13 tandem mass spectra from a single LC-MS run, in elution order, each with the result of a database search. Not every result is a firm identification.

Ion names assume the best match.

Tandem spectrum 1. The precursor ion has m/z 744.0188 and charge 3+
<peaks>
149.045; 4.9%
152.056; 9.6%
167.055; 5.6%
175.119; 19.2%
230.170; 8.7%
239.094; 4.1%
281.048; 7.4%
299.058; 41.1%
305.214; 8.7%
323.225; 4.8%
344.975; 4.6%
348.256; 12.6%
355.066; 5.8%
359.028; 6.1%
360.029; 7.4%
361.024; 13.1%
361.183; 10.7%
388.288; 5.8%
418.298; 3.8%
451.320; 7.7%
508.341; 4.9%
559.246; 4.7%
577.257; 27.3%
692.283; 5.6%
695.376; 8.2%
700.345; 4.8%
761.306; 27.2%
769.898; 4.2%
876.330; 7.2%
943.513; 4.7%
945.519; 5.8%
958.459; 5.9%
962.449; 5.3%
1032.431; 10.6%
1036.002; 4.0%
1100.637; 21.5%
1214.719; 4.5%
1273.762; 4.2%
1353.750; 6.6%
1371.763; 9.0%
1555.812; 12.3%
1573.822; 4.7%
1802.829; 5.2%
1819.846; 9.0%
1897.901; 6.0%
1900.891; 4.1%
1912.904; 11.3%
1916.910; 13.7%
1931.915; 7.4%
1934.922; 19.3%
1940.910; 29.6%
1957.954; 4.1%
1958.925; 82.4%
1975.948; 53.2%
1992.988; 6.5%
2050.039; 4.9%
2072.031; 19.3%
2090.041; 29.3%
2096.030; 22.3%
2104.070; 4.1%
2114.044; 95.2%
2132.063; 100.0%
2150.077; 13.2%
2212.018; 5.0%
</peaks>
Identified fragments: y1 (175.119) | y3 (361.183) | y5 (577.257) | y6 (692.283) | b1 (418.298) | b7 (1100.637) | b9 (1371.763) | y5-H2O (559.246) | y7-H3PO4 (761.306) | y8-H3PO4 (876.330) | y9-H3PO4 (1032.431) | b9-H2O (1353.750) | b11-H3PO4 (1555.812) | b15-H3PO4 (1957.954) | tag ion (305.214)
Best hit: [+304.2071]-IVSRPQDRDS[+79.9663]DSEGER [99%]
Mods: a TMTpro tag on the N-terminus and phosphorylation on S10
Error: -0.1 ppm

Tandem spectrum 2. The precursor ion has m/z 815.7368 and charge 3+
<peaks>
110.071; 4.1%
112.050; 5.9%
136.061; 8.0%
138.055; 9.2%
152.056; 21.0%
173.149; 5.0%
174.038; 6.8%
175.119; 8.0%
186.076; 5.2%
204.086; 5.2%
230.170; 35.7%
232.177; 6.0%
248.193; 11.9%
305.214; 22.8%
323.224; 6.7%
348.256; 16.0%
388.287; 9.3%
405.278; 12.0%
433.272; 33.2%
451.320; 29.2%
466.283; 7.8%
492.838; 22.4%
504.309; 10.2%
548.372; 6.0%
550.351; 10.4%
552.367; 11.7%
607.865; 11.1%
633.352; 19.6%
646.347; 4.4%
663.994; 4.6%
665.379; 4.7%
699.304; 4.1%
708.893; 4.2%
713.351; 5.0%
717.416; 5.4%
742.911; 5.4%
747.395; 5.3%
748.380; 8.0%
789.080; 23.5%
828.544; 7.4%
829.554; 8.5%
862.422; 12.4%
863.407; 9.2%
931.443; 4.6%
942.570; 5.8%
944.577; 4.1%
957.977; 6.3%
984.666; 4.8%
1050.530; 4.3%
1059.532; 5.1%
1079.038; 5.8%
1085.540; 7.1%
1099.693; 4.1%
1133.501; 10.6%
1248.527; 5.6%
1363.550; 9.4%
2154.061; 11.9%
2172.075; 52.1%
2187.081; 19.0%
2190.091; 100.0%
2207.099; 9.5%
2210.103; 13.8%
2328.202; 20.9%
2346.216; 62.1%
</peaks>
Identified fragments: y1 (451.320) | y2 (552.367) | y3 (984.666) | y3++ (492.838) | y4 (1099.693) | y4++ (550.351) | y5++ (607.865) | y6++ (665.379) | b1 (433.272) | b2 (504.309) | b3 (633.352) | b4 (747.395) | b5 (862.422) | y12-H3PO4++ (957.977) | b6-H2O (931.443) | b8-H3PO4 (1133.501) | b9-H3PO4 (1248.527) | b10-H3PO4 (1363.550) | a1 (405.278) | tag ion (305.214)
Best hit: [+304.2071]-QAENDSS[+79.9663]N[+0.9840]DDK[+304.2071]TK[+304.2071] [90%]
Mods: a TMTpro tag on the N-terminus, phosphorylation on S7, deamidation on N8, a TMTpro tag on K11 and a TMTpro tag on K13
Error: -0.2 ppm
Protein match: Serrate RNA effector molecule homolog (Srrt, Q99MR6)

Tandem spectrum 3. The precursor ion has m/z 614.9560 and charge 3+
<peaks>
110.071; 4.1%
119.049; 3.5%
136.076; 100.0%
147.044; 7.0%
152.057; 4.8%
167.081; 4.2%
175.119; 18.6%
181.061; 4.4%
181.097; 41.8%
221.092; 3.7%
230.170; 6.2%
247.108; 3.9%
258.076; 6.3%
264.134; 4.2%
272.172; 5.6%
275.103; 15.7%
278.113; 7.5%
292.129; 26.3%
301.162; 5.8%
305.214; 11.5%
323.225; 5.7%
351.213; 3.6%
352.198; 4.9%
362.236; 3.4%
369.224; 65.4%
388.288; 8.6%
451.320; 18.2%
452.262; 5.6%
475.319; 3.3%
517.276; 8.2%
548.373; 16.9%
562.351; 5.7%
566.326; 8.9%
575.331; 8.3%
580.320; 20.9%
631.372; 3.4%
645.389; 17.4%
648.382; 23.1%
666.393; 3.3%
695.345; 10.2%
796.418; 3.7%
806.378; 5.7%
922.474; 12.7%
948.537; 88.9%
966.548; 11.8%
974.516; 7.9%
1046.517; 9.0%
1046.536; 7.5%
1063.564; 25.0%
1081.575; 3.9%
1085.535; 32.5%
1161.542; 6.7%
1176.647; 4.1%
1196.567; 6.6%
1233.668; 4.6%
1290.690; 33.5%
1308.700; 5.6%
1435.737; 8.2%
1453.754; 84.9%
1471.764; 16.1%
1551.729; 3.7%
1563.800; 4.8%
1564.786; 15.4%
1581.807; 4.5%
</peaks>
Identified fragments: nothing assigned
Best hit: no peptide assigned

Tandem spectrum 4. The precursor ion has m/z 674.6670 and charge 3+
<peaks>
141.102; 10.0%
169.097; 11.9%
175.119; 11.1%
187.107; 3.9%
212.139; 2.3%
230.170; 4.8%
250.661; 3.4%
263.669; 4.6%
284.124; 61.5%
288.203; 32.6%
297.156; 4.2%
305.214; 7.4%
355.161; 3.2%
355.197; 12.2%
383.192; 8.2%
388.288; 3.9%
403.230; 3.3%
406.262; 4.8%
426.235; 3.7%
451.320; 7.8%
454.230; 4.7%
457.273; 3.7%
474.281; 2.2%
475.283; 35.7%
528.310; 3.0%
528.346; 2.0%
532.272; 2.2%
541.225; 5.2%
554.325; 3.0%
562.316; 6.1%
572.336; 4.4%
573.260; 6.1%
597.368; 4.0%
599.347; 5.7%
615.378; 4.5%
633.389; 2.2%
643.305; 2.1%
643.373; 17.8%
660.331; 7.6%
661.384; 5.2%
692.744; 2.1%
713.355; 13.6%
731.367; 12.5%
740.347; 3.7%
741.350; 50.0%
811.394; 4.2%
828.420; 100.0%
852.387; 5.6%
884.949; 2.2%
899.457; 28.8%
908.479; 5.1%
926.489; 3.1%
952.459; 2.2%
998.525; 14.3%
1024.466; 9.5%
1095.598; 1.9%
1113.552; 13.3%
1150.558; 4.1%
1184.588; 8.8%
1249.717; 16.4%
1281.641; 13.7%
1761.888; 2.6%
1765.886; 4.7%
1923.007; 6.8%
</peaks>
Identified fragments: y1 (175.119) | y2 (288.203) | y3 (403.230) | y4 (532.272) | y5 (660.331) | y6 (731.367) | y7 (828.420) | y8 (899.457) | y9 (998.525) | y10 (1113.552) | y11 (1184.588) | y12 (1281.641) | b1 (406.262) | b2 (573.260) | b4 (741.350) | b7 (1024.466) | y5-NH3 (643.305) | y6-H2O (713.355) | y7-NH3 (811.394) | b2-H3PO4 (475.283) | b3-H3PO4 (572.336) | b4-H3PO4 (643.373) | b7-H3PO4 (926.489) | int PA-CO (141.102) | int PA (169.097) | int PAD (284.124) | int PAQ (297.156) | int APAD (355.161) | int PADV (383.192) | int PADVA (454.230) | int PAQED (541.225) | tag ion (305.214)
Best hit: [+304.2071]-TS[+79.9663]PAPADVAPAQEDLR [99%]
Mods: a TMTpro tag on the N-terminus and phosphorylation on S2
Error: +0.0 ppm
Protein match: Ras GTPase-activating protein-binding protein 1 (G3bp1, P97855)

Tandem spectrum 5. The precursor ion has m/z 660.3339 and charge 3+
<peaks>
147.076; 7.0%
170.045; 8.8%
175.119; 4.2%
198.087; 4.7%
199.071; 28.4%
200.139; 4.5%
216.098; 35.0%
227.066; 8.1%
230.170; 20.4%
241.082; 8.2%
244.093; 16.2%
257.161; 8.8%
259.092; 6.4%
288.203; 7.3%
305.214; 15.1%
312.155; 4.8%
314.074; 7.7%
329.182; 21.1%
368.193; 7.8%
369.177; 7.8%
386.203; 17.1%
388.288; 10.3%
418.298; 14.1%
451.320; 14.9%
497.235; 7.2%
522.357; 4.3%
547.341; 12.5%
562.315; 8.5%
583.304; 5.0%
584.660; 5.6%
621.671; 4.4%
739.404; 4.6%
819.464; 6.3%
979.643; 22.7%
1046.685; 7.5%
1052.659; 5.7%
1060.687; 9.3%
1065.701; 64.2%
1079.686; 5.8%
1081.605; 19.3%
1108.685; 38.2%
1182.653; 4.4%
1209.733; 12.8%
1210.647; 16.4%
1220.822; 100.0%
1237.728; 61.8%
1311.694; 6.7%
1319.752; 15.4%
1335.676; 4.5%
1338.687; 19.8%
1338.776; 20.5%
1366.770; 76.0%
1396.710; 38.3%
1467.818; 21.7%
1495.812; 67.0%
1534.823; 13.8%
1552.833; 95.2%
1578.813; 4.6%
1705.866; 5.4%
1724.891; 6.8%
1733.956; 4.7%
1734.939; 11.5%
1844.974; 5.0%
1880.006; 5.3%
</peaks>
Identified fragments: y1 (147.076) | y2 (314.074) | b1 (418.298) | b2 (547.341) | b3 (979.643) | b4 (1108.685) | b5 (1237.728) | b6 (1366.770) | b7 (1495.812) | b8 (1552.833) | y2-H3PO4 (216.098) | y3-H3PO4 (329.182) | y4-H3PO4 (386.203) | b7-H2O++ (739.404) | b8-H2O (1534.823) | b10-H3PO4 (1734.939) | a5 (1209.733) | a6 (1338.776) | a7 (1467.818) | int EE-H2O (241.082) | int EE (259.092) | tag ion (305.214)
Best hit: [+304.2071]-LEK[+304.2071]EEEEGIS[+79.9663]Q [99%]
Mods: a TMTpro tag on the N-terminus, a TMTpro tag on K3 and phosphorylation on S10
Error: +0.3 ppm

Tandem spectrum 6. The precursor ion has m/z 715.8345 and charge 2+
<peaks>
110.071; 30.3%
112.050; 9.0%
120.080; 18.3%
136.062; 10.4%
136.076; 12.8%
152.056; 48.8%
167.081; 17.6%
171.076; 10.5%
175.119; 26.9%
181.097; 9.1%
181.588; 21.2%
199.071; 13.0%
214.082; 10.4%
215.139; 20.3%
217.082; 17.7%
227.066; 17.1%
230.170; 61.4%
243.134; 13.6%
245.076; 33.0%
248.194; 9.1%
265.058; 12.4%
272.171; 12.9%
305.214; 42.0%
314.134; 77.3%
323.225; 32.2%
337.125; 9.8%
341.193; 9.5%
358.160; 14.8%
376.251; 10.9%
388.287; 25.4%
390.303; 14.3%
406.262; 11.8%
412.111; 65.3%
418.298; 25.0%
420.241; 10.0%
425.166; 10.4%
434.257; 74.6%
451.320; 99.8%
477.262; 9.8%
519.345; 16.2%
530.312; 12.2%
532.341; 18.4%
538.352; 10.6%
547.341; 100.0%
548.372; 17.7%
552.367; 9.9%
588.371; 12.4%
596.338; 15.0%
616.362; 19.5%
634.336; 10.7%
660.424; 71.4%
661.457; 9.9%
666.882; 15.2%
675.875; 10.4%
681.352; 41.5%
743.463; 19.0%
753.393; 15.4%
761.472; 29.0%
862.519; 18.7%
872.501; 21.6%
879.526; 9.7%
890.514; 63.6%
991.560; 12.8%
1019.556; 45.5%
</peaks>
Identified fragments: y3 (412.111) | b1 (434.257) | b2 (547.341) | b3 (660.424) | b4 (761.472) | b5 (890.514) | b6 (1019.556) | y2-H3PO4 (217.082) | y3-H3PO4 (314.134) | b4-H2O (743.463) | b5-H2O (872.501) | a1 (406.262) | a2 (519.345) | a5 (862.519) | a6 (991.560) | tag ion (305.214)
Best hit: [+304.2071]-EIITEEPS[+79.9663]E [99%]
Mods: a TMTpro tag on the N-terminus and phosphorylation on S8
Error: -0.4 ppm
Protein match: Nucleolar RNA helicase 2 (Ddx21, Q9JIK5)

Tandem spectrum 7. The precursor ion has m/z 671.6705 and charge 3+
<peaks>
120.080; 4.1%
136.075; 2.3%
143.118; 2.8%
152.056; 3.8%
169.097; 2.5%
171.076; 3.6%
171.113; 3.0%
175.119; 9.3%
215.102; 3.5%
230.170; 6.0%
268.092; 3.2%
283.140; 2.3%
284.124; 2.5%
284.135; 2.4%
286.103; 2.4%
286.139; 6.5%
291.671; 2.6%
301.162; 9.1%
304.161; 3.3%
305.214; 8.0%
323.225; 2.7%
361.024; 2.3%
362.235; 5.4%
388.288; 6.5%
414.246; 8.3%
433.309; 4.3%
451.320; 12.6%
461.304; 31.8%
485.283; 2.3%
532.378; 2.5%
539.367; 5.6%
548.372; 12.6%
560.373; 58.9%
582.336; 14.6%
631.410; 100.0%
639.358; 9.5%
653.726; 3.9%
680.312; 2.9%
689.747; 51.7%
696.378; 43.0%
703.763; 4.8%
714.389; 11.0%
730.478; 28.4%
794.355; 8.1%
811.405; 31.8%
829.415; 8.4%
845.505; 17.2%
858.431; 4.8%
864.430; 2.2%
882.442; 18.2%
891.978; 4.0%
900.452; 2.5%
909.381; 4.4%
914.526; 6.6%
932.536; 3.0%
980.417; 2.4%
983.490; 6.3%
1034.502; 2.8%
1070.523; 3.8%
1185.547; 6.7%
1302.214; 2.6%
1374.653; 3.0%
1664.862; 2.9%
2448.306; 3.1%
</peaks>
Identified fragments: y1 (175.119) | y8 (714.389) | y9 (829.415) | y10 (900.452) | b1 (362.235) | b2 (461.304) | b3 (560.373) | b4 (631.410) | b5 (730.478) | b6 (845.505) | b7 (932.536) | y3-H2O (301.162) | y4-H2O (414.246) | y5-H2O (485.283) | y6-H2O (582.336) | y6-H2O++ (291.671) | y7-H2O (639.358) | y8-H2O (696.378) | y9-H2O (811.405) | y10-H2O (882.442) | y11-H3PO4 (983.490) | y12-H3PO4 (1070.523) | y13-H3PO4 (1185.547) | b7-H2O (914.526) | a2 (433.309) | a3 (532.378) | int VA-CO (143.118) | int PA (169.097) | int VA (171.113) | int VD (215.102) | int GGPA (283.140) | int AVD (286.139) | tag ion (305.214)
Best hit: [+304.2071]-GVVAVDST[+79.9663]AN[+0.9840]GGPALGSR [90%]
Mods: a TMTpro tag on the N-terminus, phosphorylation on T8 and deamidation on N10
Error: -0.2 ppm
Protein match: Amino acid transporter (Slc1a5, Q5U647)

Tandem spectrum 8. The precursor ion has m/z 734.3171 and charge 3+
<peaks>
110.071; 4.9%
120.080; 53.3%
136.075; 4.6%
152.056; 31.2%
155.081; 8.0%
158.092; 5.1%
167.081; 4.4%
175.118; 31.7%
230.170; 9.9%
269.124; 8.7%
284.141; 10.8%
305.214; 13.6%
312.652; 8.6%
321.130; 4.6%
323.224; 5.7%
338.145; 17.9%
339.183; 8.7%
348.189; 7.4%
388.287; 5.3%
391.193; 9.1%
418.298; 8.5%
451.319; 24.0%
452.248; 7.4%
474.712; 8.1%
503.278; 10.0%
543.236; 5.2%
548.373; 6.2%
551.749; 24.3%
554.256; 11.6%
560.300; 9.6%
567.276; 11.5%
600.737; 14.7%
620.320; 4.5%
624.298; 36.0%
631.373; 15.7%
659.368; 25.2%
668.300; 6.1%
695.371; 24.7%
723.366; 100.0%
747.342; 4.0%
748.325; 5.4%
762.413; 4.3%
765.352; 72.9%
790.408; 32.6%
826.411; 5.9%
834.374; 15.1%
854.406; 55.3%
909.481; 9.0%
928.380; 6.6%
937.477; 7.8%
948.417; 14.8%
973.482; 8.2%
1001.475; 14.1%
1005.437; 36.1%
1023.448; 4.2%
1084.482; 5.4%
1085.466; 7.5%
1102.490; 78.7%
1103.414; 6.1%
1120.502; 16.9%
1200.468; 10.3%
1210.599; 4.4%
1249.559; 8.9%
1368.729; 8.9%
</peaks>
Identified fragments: y1 (175.118) | y3 (391.193) | y4 (554.256) | y5 (668.300) | y6 (765.352) | y9 (1103.414) | y10 (1200.468) | y10++ (600.737) | b1 (452.248) | b2 (567.276) | b3 (624.298) | b4 (723.366) | b5 (854.406) | b6 (1001.475) | y1-NH3 (158.092) | y6-H2O (747.342) | y6-NH3 (748.325) | y7-H3PO4 (834.374) | y8-H3PO4 (948.417) | y8-H3PO4++ (474.712) | y9-H3PO4 (1005.437) | y10-H3PO4 (1102.490) | y10-H3PO4++ (551.749) | y11-H3PO4 (1249.559) | b2-CH4SO (503.278) | b3-CH4SO (560.300) | b4-CH4SO (659.368) | b5-CH4SO (790.408) | b6-CH4SO (937.477) | a4 (695.371) | a5 (826.411) | a6 (973.482) | int PG (155.081) | int PGN (269.124) | immonium F (120.080) | immonium Y (136.075) | tag ion (305.214)
Best hit: [+304.2071]-M[+15.9949]N[+0.9840]GVMFPGNS[+79.9663]PNYTDR [90%]
Mods: a TMTpro tag on the N-terminus, oxidation on M1, deamidation on N2 and phosphorylation on S10
Error: +0.2 ppm
Protein match: Serine/threonine-protein phosphatase 4 regulatory subunit 2 (Ppp4r2, Q0VGB7)

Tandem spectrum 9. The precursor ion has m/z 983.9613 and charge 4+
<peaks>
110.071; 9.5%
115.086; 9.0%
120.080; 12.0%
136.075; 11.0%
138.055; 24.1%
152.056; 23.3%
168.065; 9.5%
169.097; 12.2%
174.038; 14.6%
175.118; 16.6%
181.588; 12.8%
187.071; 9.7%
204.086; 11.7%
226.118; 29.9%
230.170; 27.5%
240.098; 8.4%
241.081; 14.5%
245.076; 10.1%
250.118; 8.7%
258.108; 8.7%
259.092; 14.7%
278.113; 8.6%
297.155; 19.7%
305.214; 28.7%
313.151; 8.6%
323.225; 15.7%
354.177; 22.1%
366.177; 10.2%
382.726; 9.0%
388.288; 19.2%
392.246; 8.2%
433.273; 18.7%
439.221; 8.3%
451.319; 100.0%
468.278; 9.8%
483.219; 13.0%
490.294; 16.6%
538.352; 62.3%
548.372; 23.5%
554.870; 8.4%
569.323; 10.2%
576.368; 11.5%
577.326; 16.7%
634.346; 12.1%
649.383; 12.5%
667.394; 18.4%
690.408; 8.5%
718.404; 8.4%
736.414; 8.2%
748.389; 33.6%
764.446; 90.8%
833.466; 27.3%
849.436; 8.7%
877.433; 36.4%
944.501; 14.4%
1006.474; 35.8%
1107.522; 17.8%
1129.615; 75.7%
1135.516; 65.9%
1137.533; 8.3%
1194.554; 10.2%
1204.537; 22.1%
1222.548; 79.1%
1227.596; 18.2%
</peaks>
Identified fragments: y1 (451.319) | y2 (538.352) | y3 (667.394) | y4 (764.446) | y4++ (382.726) | y8 (1227.596) | b2 (433.273) | b3 (490.294) | b4 (577.326) | b5 (634.346) | b6 (748.389) | b7 (877.433) | b8 (1006.474) | b9 (1135.516) | b10 (1222.548) | y3-H2O (649.383) | y5-H3PO4 (833.466) | y8-H3PO4 (1129.615) | b10-H2O (1204.537) | a7 (849.436) | a9 (1107.522) | a10 (1194.554) | int PA (169.097) | int GE (187.071) | int PQ (226.118) | int QE-H2O (240.098) | int EE-H2O (241.081) | int QE (258.108) | int EE (259.092) | int PAQ (297.155) | int SPQ (313.151) | int PQQ (354.177) | int PQQE (483.219) | tag ion (305.214)
Best hit: [+304.2071]-GAGSGNEEESPQQESSGEEIILGDPAQS[+79.9663]PESK[+304.2071] isolated at M+1 [90%]
Mods: a TMTpro tag on the N-terminus, phosphorylation on S28 and a TMTpro tag on K32

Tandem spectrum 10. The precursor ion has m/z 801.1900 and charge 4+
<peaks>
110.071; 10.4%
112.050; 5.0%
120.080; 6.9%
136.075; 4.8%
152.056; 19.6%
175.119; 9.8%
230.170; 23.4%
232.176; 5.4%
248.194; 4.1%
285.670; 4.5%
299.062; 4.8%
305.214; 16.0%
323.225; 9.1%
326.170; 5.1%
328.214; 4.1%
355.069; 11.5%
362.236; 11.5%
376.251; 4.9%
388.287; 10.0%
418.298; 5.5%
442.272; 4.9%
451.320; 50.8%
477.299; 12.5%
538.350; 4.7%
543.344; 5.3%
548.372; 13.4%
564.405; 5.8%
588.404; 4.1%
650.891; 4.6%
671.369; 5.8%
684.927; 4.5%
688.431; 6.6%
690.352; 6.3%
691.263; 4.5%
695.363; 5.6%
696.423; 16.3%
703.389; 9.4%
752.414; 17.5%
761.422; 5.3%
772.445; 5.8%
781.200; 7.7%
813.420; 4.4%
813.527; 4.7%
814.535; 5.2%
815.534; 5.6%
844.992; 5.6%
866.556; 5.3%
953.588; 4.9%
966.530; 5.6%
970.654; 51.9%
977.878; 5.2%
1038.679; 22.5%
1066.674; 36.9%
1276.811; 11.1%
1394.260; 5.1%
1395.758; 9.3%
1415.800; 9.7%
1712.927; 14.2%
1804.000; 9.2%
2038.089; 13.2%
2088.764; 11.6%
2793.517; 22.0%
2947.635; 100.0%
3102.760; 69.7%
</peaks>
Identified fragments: y1 (451.320) | y3 (970.654) | y4++ (543.344) | y6++ (650.891) | y7 (1415.800) | b2 (866.556) | b3 (953.588) | b3++ (477.299) | b4 (1066.674) | b6 (1276.811) | b7++ (696.423) | y10-H3PO4 (1712.927) | y13-H3PO4 (2038.089) | b10-H3PO4++ (844.992) | b11-H3PO4 (1804.000) | b12-H3PO4++ (966.530) | a4 (1038.679) | int PLD (326.170) | tag ion (305.214)
Best hit: [+304.2071]-K[+304.2071]ESLPLDLS[+79.9663]DDQSN[+0.9840]SK[+304.2071]K[+304.2071] [90%]
Mods: a TMTpro tag on the N-terminus, a TMTpro tag on K1, phosphorylation on S9, deamidation on N14, a TMTpro tag on K16 and a TMTpro tag on K17
Error: -0.5 ppm
Protein match: Nuclear valosin-containing protein-like (Nvl, Q9DBY8)

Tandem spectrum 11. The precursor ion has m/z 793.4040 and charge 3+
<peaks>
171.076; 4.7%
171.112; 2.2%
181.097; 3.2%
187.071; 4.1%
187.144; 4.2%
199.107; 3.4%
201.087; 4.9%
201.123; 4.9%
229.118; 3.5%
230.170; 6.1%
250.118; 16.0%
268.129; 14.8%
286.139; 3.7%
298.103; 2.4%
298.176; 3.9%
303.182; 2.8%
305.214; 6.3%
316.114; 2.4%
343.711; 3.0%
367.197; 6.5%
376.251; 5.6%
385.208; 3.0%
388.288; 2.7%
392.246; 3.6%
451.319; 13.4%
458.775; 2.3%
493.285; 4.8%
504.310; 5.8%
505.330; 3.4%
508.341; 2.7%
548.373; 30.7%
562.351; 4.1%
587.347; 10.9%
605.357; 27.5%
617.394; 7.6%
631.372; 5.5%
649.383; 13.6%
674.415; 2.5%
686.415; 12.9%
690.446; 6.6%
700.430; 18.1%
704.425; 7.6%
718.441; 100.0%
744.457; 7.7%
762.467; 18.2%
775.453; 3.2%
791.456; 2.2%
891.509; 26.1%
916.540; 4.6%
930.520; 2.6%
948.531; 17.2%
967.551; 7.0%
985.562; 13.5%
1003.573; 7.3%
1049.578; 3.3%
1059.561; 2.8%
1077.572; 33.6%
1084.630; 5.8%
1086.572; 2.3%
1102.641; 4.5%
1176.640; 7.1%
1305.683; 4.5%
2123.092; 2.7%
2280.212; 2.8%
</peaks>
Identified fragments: y1 (451.319) | y2 (548.373) | b1 (392.246) | b2 (505.330) | b3 (562.351) | b4 (649.383) | b5 (762.467) | b6 (891.509) | b7 (948.531) | b8 (1077.572) | b9 (1176.640) | b10 (1305.683) | y3-H3PO4 (617.394) | y4-H3PO4 (704.425) | b4-H2O (631.372) | b5-H2O (744.457) | b7-H2O (930.520) | b8-H2O (1059.561) | a8 (1049.578) | int GEV-H2O (268.129) | int GEV (286.139) | int EGE-H2O (298.103) | int EGE (316.114) | tag ion (305.214)
Best hit: [+304.2071]-SLGSLEGEVEAEASS[+79.9663]PK[+304.2071] [90%]; or [+304.2071]-SLGSLEGEVEAEAS[+79.9663]SPK[+304.2071] [5%]
Localization is not certain.
Mods: a TMTpro tag on the N-terminus, phosphorylation on S15 and a TMTpro tag on K17
Error: -0.4 ppm
Protein match: AHNAK nucleoprotein (Ahnak, E9Q616)

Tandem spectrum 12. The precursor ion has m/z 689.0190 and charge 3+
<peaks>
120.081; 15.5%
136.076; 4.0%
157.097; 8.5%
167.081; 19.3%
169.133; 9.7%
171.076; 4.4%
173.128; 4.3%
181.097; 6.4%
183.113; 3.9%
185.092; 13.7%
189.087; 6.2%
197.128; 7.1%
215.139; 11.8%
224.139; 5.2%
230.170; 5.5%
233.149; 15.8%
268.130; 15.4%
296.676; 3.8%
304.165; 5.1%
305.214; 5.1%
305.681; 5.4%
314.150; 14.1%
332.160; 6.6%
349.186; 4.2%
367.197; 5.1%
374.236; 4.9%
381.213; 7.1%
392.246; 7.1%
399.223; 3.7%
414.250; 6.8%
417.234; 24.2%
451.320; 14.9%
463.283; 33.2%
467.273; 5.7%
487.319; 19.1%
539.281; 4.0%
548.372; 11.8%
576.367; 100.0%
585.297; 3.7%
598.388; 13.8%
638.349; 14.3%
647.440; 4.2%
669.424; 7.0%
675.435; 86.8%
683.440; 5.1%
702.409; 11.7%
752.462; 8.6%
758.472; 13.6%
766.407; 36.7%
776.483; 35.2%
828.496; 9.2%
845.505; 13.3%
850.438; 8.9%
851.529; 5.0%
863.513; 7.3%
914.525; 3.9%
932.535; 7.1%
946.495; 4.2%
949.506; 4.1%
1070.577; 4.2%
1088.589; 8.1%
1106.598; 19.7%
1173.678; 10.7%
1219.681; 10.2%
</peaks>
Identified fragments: y2 (233.149) | y4 (417.234) | b1 (392.246) | b2 (463.283) | b3 (576.367) | b4 (675.435) | b5 (776.483) | b6 (863.513) | y2-H2O (215.139) | y4-H2O (399.223) | b5-H2O (758.472) | b6-H2O (845.505) | b7-H2O (932.535) | b9-H3PO4 (1106.598) | b10-H3PO4 (1219.681) | a3 (548.372) | a4 (647.440) | int PS-CO (157.097) | int PS-H2O (167.081) | int TS-H2O (171.076) | int PS (185.092) | int TS (189.087) | int PSF-H2O (314.150) | int PSF (332.160) | immonium F (120.081) | tag ion (305.214)
Best hit: [+304.2071]-SALVTSSS[+79.9663]SLPSFPSTL [30%]; or [+304.2071]-SALVTSS[+79.9663]SSLPSFPSTL [30%]; or [+304.2071]-SALVTSSSS[+79.9663]LPSFPSTL [25%]; or [+304.2071]-SALVTSSSSLPS[+79.9663]FPSTL [15%]
Localization is not certain.
Protein match: ARF GTPase-activating protein GIT2 (Git2, Q9JLQ2)

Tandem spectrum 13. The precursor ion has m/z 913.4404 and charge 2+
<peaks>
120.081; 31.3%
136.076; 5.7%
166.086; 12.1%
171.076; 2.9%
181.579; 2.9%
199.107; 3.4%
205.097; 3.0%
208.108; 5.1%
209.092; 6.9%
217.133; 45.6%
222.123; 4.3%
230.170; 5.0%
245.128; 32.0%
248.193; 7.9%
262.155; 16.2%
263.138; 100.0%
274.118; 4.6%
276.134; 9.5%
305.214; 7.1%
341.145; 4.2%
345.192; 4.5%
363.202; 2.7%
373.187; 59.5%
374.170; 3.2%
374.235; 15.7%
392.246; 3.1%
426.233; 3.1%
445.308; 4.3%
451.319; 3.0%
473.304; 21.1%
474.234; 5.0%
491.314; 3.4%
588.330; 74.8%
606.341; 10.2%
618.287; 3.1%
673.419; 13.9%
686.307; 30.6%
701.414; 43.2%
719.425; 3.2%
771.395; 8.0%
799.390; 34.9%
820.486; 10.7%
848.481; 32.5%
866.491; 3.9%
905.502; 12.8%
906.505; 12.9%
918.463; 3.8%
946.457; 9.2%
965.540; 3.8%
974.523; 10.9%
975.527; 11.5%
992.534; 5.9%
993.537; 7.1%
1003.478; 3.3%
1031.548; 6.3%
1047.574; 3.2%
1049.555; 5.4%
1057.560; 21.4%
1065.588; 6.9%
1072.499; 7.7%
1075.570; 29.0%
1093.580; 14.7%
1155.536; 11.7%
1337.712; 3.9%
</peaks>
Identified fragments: y1 (166.086) | y2 (263.138) | b3 (686.307) | b4 (799.390) | b5 (946.457) | b6 (1003.478) | y2-H2O (245.128) | y3-H2O (373.187) | y3-NH3 (374.170) | y5-NH3 (618.287) | b2-H3PO4 (473.304) | b3-H3PO4 (588.330) | b4-H3PO4 (701.414) | b5-H3PO4 (848.481) | b6-H3PO4 (905.502) | b7-H3PO4 (992.534) | b7-H2O (1072.499) | b8-H3PO4 (1093.580) | b10-H3PO4 (1337.712) | a4 (771.395) | a5 (918.463) | int TP (199.107) | int FG (205.097) | int FQ (276.134) | int TPFQ (474.234) | immonium F (120.081) | tag ion (305.214) | b6-H3PO4 isotope (906.505) | b7-H3PO4 isotope (993.537)
Best hit: [+304.2071]-S[+79.9663]VDIFGSTPFQPF [99%]
Mods: a TMTpro tag on the N-terminus and phosphorylation on S1
Error: +0.1 ppm
Protein match: BMP-2-inducible protein kinase (Bmp2k, Q91Z96)

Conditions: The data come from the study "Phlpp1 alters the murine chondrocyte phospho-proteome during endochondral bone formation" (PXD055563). The sample originates from Mus musculus. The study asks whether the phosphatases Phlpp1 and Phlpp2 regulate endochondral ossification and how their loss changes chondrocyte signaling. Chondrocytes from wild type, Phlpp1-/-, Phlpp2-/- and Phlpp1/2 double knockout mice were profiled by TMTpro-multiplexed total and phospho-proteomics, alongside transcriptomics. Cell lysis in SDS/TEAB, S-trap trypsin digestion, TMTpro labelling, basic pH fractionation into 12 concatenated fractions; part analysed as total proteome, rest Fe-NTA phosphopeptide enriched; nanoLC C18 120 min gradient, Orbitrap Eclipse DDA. Recorded for this sample: material: chondrocytes; extract: phosphopeptide enriched (Fe-NTA); fraction: 03. Cleaved with trypsin.